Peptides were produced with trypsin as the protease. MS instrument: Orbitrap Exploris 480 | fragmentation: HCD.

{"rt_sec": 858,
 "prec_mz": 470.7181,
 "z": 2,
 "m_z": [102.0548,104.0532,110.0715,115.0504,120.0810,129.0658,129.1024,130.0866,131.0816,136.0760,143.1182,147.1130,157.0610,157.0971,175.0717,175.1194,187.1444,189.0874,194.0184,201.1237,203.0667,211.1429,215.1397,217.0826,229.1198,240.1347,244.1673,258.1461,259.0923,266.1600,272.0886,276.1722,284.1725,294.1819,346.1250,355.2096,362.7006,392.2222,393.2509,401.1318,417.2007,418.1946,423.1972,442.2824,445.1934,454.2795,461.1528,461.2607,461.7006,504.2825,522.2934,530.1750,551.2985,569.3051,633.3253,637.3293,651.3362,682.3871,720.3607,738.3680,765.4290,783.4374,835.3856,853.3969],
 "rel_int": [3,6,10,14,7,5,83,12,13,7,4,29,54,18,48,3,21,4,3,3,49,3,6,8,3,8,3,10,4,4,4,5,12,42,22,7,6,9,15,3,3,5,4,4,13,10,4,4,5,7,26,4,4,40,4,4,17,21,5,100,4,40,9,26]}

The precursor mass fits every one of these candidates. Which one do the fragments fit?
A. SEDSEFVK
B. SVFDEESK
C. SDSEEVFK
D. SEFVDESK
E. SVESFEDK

C. The counts of b and y ions that match are 5 for A, 2 for B, 8 for C, 3 for D and 2 for E.

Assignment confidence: confident, 99%
Fragment ions: imm(E) 102.0548; imm(F) 120.0810; y1-H2O 129.1024; y1-NH3 130.0866; y1 147.1130; a2 175.0717; int SE-CO 189.0874; int EV-CO 201.1237; b2 203.0667; int SE 217.0826; int EV 229.1198; int EE 259.0923; b3-H2O 272.0886; y2-H2O 276.1722; y2 294.1819; int SEE 346.1250; y3 393.2509; b4-H2O 401.1318; y7-H2O^2 418.1946; int SEEV 445.1934; int DSEE 461.1528; y4-H2O 504.2825; y4 522.2934; b5-H2O 530.1750; y5-H2O 633.3253; y5 651.3362; y6-H2O 720.3607; y6 738.3680; y7-H2O 835.3856; y7 853.3969
Further peaks fit a co-eluting peptide: GVTIDVAHK (2+), giving b2 157.0971; b3 258.1461; y2 284.1725; y3 355.2096; y4 454.2795; y5 569.3051; y6 682.3871; y7 783.4374